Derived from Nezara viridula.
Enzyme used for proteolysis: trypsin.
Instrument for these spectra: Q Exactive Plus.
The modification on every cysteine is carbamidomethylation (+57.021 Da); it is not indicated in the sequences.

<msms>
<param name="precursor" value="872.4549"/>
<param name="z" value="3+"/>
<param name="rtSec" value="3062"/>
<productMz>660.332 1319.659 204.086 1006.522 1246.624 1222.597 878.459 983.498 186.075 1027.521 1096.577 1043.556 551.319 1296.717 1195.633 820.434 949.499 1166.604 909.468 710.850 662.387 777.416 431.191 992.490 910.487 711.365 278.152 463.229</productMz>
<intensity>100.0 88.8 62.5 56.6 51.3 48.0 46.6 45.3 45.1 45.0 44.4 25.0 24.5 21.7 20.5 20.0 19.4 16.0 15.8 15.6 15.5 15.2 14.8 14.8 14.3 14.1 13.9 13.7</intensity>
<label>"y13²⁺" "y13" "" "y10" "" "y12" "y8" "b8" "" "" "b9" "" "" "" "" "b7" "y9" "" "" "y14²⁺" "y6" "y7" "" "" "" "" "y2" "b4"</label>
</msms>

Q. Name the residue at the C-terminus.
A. K = lysine.

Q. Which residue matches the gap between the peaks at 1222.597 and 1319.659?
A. It works out to 97.062, which fits proline (P) (residue mass 97.053).

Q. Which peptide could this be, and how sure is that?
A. YKGNPLFYIVTPSEGATDATLVMK [99%]

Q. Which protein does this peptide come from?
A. Galactokinase (NEZAVI_LOCUS8969, A0A9P0HC32), residues 369 to 392.

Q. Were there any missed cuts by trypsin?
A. Yes; the enzyme missed 1, after K2.